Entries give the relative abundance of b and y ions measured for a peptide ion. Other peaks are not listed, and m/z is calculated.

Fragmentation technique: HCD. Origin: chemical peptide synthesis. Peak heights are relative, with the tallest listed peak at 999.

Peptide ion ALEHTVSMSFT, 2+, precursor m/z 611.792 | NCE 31
(1103.519,74) = b10
(956.451,999) = b9
(869.419,393) = b8
(738.378,753) = b7
(651.346,673) = b6
(552.278,659) = b5
(478.729,106) = b9(2+)
(451.230,312) = b4
(369.693,52) = b7(2+)
(354.166,72) = y3
(314.171,33) = b3
(267.134,744) = y2
(185.128,137) = b2
(120.066,928) = y1

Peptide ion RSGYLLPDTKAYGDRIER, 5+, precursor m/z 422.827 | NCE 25
(711.872,9) = b13(2+)
(710.863,35) = y12(2+)
(690.393,23) = b6
(662.336,76) = y11(2+)
(604.823,103) = y10(2+)
(577.309,290) = b5
(573.347,3) = y4
(554.299,27) = y9(2+)
(549.634,7) = y14(3+)
(511.939,98) = y13(3+)
(490.251,71) = y8(2+)
(474.917,217) = b13(3+)
(474.244,999) = y12(3+)
(464.225,171) = b4
(454.733,17) = y7(2+)
(441.893,44) = y11(3+)
(403.551,65) = y10(3+)
(373.201,11) = y6(2+)
(369.868,3) = y9(3+)
(345.700,3) = b6(2+)
(327.170,2) = y8(3+)
(301.162,46) = b3
(289.158,9) = b5(2+)
(287.177,16) = y4(2+)
(244.140,3) = b2
(175.119,21) = y1

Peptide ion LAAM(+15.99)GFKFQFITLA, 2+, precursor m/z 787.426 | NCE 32
(1270.665,275) = b11
(1157.581,999) = b10
(1010.513,660) = b9
(735.386,132) = b7
(607.291,538) = b6
(579.294,521) = b10(2+)
(505.760,245) = b9(2+)
(403.201,330) = b4
(304.187,277) = y3
(256.166,454) = b3
(203.139,657) = y2
(185.128,858) = b2

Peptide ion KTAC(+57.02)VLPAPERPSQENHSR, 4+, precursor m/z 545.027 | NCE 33
(954.439,26) = y8
(858.942,17) = y15(2+)
(841.460,16) = b8
(809.408,54) = y14(2+)
(752.866,999) = y13(2+)
(704.340,158) = y12(2+)
(673.370,127) = b6
(668.821,460) = y11(2+)
(642.295,19) = y5
(639.320,14) = b17(3+)
(620.295,16) = y10(2+)
(560.286,249) = b5
(555.774,25) = y9(2+)
(513.253,30) = y4
(502.247,61) = y13(3+)
(461.218,83) = b4
(446.217,75) = y11(3+)
(399.210,14) = y3
(337.189,18) = b6(2+)
(262.151,20) = y2
(257.130,16) = y4(2+)
(175.119,39) = y1

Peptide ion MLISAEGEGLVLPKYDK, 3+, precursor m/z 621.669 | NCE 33
(1505.785,22) = y14
(1418.753,19) = y13
(1347.715,36) = y12
(1218.673,162) = y11
(1161.651,50) = y10
(1032.609,244) = y9
(1001.497,6) = b10
(975.587,64) = y8
(888.413,14) = b9
(866.480,18) = y16(2+)
(862.503,302) = y7
(809.938,87) = y15(2+)
(801.434,14) = b15(2+)
(763.435,389) = y6
(753.396,184) = y14(2+)
(709.880,80) = y13(2+)
(674.361,84) = y12(2+)
(650.351,999) = y5
(609.840,74) = y11(2+)
(581.329,19) = y10(2+)
(553.298,64) = y4
(516.808,44) = y9(2+)
(516.285,6) = b5
(488.297,5) = y8(2+)
(445.248,19) = b4
(431.755,7) = y7(2+)
(425.203,179) = y3
(382.221,21) = y6(2+)
(358.216,61) = b3
(325.679,19) = y5(2+)
(262.140,90) = y2
(245.132,721) = b2
(147.113,97) = y1

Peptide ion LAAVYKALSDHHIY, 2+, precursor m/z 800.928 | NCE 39
(1416.727,7) = y12
(1345.690,7) = y11
(1246.621,32) = y10
(1169.631,107) = b11
(1083.558,49) = y9
(1032.572,28) = b10
(955.463,62) = y8
(884.426,33) = y7
(830.513,26) = b8
(771.342,36) = y6
(744.386,15) = y13(2+)
(717.429,83) = b7
(684.310,12) = y5
(653.849,9) = b12(2+)
(646.392,24) = b6
(623.814,7) = y10(2+)
(585.319,9) = b11(2+)
(569.283,94) = y4
(542.283,10) = y9(2+)
(518.297,32) = b5
(432.224,192) = y3
(355.234,119) = b4
(295.165,43) = y2
(256.166,932) = b3
(185.128,999) = b2
(182.081,25) = y1